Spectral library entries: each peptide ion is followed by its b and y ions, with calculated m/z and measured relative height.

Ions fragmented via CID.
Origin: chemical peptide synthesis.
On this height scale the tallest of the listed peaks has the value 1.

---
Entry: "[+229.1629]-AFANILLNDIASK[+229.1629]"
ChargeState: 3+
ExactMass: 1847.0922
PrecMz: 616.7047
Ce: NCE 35
productMz: [376.276,438.753,448.276,463.308,495.295,519.313,534.345,551.837,608.379,633.356,647.429,746.440,762.456,859.524,876.499,972.608,1086.651,1201.678]
intensity: [0.73,0.03,0.02,0.83,0.03,0.03,1.00,0.02,0.05,0.03,0.16,0.17,0.06,0.23,0.05,0.11,0.03,0.08]
ann: ["y1","y6++","b2","y2","y7++","b3","y3","y8++","y9++","b4","y4","b5","y5","b6","y6","b7","b8","b9"]

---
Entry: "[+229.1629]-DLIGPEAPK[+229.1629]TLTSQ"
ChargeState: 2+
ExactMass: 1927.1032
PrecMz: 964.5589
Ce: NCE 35
productMz: [345.197,458.281,571.365,628.387,650.869,679.380,690.419,725.440,740.942,797.484,848.008,854.482,891.524,906.546,925.519,1003.599,1074.636,1203.678,1300.731,1357.752,1379.830,1470.837,1480.878,1583.921]
intensity: [0.41,0.46,0.62,0.34,0.01,0.02,0.16,0.02,0.19,0.29,0.46,0.44,0.34,0.03,0.39,0.64,0.39,0.05,0.41,1.00,0.03,0.23,0.01,0.18]
ann: ["b1","b2","b3","b4","y10++","y11++","b9++","b5","b10++","b11++","b12++","b6","b13++","y6","b7","y7","y8","y9","y10","y11","b9","y12","b10","y13"]

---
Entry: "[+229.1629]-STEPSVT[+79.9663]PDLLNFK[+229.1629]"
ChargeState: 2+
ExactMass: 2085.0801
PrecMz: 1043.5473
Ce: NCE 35
productMz: [317.202,376.276,418.250,523.344,547.292,628.828,637.387,644.345,721.878,731.377,750.471,770.405,830.446,834.926,863.555,885.450,978.582,1011.460,1075.635,1108.512,1223.539,1256.649,1336.624,1355.717,1442.749,1449.708,1539.802,1563.750,1710.819]
intensity: [0.02,0.13,0.03,0.05,0.33,0.04,0.09,0.03,0.04,0.07,0.09,0.02,0.15,0.03,0.37,0.05,0.05,0.40,1.00,0.02,0.10,0.04,0.02,0.02,0.13,0.03,0.09,0.01,0.03]
ann: ["b1","y1","b2","y2","b3","y8++","y3","b4","y10++","b5","y4","y11++","b6","y12++","y5","y13++","y6","b7","y7","b8","b9","y8","b10","y9","y10","b11","y11","b12","b13"]

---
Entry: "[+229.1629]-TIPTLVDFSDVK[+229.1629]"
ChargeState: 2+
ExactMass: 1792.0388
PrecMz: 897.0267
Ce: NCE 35
productMz: [331.218,376.276,444.302,475.344,590.371,642.402,675.379,677.403,731.921,755.486,824.472,854.555,939.498,969.582,1038.567,1116.650,1151.651,1203.682,1252.699,1318.709,1349.751,1417.778,1462.835]
intensity: [0.15,0.10,0.31,0.40,0.04,0.05,0.02,0.07,0.02,0.12,0.38,0.11,0.19,0.32,0.16,0.04,0.06,0.03,0.04,0.37,1.00,0.07,0.09]
ann: ["b1","y1","b2","y2","y3","b4","y10++","y4","y11++","b5","y5","b6","y6","b7","y7","b8","y8","b9","y9","b10","y10","b11","y11"]

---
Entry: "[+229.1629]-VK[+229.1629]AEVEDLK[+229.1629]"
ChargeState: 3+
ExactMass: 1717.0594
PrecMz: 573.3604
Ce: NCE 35
productMz: [245.184,329.239,343.752,367.218,376.276,379.270,416.753,443.792,481.274,489.360,493.326,516.792,557.847,604.387,615.361,671.903,686.497,695.421,733.429,757.534,832.498,886.576,961.540,985.645,1032.578,1114.687,1229.714]
intensity: [0.01,0.05,0.13,0.01,0.40,0.17,0.03,0.67,0.02,0.50,0.24,0.09,0.29,0.18,1.00,0.11,0.02,0.01,0.18,0.04,0.16,0.06,0.05,0.02,0.03,0.01,0.02]
ann: ["y2++","b1","b2++","y4++","y1","b3++","y5++","b4++","y6++","y2","b5++","y7++","b6++","y3","b7++","b8++","b2","y8++","y4","b3","y5","b4","y6","b5","y7","b6","b7"]

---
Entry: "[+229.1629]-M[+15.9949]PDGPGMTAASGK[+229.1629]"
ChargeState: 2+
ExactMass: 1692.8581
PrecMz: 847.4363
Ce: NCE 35
productMz: [376.276,377.206,433.297,474.258,520.329,524.787,553.297,589.285,591.366,646.307,659.337,662.403,763.451,800.381,894.492,931.422,951.513,1032.469,1048.566,1103.506,1105.587,1174.543,1220.614,1261.575,1317.667,1318.597]
intensity: [0.04,0.11,0.04,0.02,0.07,0.03,0.01,0.30,0.07,0.02,0.14,0.06,0.08,0.02,0.03,0.02,0.03,0.01,0.07,0.02,1.00,0.03,0.02,0.01,0.30,0.17]
ann: ["y1","b1","y2","b2","y3","y9++","y10++","b3","y4","b4","y12++","y5","y6","b6","y7","b7","y8","b8","y9","b9","y10","b10","y11","b11","y12","b12"]

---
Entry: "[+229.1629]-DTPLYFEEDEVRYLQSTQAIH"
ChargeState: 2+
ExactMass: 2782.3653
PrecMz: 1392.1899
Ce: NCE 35
productMz: [446.245,569.304,656.382,819.445,966.513,1064.503,1095.556,1108.042,1158.565,1169.571,1216.643,1220.095,1222.595,1224.599,1258.113,1314.655,1315.712,1339.625,1444.754,1468.668,1559.781,1567.737,1688.824,1723.838,1817.866,1886.901,1964.935,1999.985]
intensity: [0.02,0.01,0.08,0.08,0.07,0.06,0.09,0.02,0.05,0.03,0.04,0.18,0.32,0.05,0.93,1.00,0.19,0.26,0.18,0.09,0.07,0.04,0.05,0.02,0.05,0.01,0.06,0.03]
ann: ["b2","y5","b4","b5","b6","y17++","b7","b16++","b17++","y19++","y10","y20++","b18++","b8","b19++","b20++","y11","b9","y12","b10","y13","b11","y14","b12","y15","b13","y16","b14"]

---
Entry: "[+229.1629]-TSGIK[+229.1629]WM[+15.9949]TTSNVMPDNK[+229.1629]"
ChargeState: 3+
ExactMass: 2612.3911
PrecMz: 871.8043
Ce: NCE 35
productMz: [376.276,473.310,490.319,566.350,588.355,605.346,639.868,702.398,740.915,784.431,833.439,834.900,841.453,890.987,932.507,945.613,956.507,1005.034,1013.529,1046.550,1062.547,1133.582,1234.630]
intensity: [0.12,0.18,0.53,0.12,0.06,0.06,0.12,1.00,0.18,0.12,0.53,0.53,0.47,0.76,0.12,0.06,0.82,0.12,0.18,0.06,0.41,0.12,0.06]
ann: ["y1","b5++","y2","b6++","b4","y3","b7++","y4","b9++","b10++","y5","y12++","b11++","b12++","y6","b5","b13++","b14++","y13++","y7","b15++","y8","y9"]

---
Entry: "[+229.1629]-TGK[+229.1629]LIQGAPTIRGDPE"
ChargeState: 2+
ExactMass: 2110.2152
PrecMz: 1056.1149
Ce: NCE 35
productMz: [745.497,848.038,858.581,884.447,934.062,971.665,982.588,1012.506,1099.724,1227.782]
intensity: [0.01,0.03,0.01,0.01,1.00,0.02,0.02,0.01,0.01,0.02]
ann: ["b3","b12++","b4","y8","b14++","b5","b15++","y10","b6","b8"]

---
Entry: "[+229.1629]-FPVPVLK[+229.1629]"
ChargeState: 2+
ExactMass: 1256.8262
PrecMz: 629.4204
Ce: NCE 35
productMz: [343.244,376.276,377.239,474.291,489.360,573.360,588.428,685.481,769.481,784.549,881.602,882.565]
intensity: [0.03,0.13,0.45,0.04,0.10,0.24,0.02,0.53,0.05,0.04,1.00,0.11]
ann: ["y4++","y1","b1","b2","y2","b3","y3","y4","b5","y5","y6","b6"]

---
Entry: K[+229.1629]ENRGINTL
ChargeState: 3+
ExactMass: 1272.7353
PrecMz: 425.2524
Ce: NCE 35
productMz: [132.102,233.150,244.158,347.193,379.230,394.225,407.740,464.282,487.308,517.298,521.304,571.828]
intensity: [0.04,0.05,0.02,0.08,0.06,0.02,0.14,0.43,0.06,0.02,0.21,1.00]
ann: ["y1","y2","b2++","y3","b4++","y7++","b5++","b6++","b2","y5","b7++","b8++"]

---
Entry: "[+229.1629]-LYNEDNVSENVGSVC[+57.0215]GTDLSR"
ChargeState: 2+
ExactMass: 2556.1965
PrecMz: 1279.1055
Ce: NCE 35
productMz: [375.235,490.262,506.318,575.780,591.310,620.361,648.331,749.403,790.373,808.362,847.394,864.430,907.430,978.473,994.462,1051.484,1077.541,1150.552,1164.573,1264.595,1293.616,1393.638,1407.659,1480.670,1506.727,1563.749,1579.738,1650.781,1693.781,1749.849,1808.808,1909.880,1937.851]
intensity: [0.08,0.03,0.08,0.01,0.01,0.12,0.09,0.15,0.02,0.17,0.06,0.93,0.08,0.30,0.09,0.50,0.45,0.16,0.12,0.32,0.16,0.12,0.25,0.51,0.23,0.12,0.15,0.05,1.00,0.10,0.16,0.04,0.07]
ann: ["y3","y4","b2","y11++","y5","b3","y6","b4","y15++","y7","y16++","b5","y8","b6","y9","y10","b7","y11","b8","y12","b9","y13","b10","y14","b11","b12","y15","b13","y16","b14","y17","b15","y18"]